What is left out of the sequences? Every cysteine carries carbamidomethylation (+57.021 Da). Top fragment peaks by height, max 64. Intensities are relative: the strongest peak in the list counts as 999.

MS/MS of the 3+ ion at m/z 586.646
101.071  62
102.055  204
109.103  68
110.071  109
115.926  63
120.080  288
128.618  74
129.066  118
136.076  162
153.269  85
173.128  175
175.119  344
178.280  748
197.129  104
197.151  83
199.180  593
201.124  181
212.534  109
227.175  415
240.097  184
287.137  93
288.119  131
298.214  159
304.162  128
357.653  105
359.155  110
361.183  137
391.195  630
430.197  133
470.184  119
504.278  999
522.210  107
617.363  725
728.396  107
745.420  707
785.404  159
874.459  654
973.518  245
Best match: LLAASEAEVEQLLSER (almost certain, 99%)
PTMs: none; Elemental formula: C75H128N20O28; Bond coverage: 10 of 15; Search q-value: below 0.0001; Peptide ends: one end was not made by the enzyme
Peak annotations:
101.071  62 imm Q
102.055  204 imm E
109.103  68 unassigned
110.071  109 unassigned
115.926  63 unassigned
120.080  288 unassigned
128.618  74 unassigned
129.066  118 unassigned
136.076  162 unassigned
153.269  85 unassigned
173.128  175 int LS-CO
175.119  344 y1
178.280  748 unassigned
197.129  104 unassigned
197.151  83 unassigned
199.180  593 a2
201.124  181 int LS
212.534  109 unassigned
227.175  415 b2
240.097  184 unassigned
287.137  93 y2-NH3
288.119  131 int ASE
298.214  159 b3
304.162  128 y2
357.653  105 unassigned
359.155  110 int AASE
361.183  137 unassigned
391.195  630 y3
430.197  133 unassigned
470.184  119 unassigned
504.278  999 y4
522.210  107 unassigned
617.363  725 y5
728.396  107 y6-NH3
745.420  707 y6
785.404  159 b8
874.459  654 y7
973.518  245 unassigned

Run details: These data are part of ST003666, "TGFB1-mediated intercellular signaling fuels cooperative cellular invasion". Organism of origin: Homo sapiens. Protease for the digest: trypsin. Note that the data were acquired on Thermo Orbitrap Fusion Lumos Tribrid with HCD fragmentation.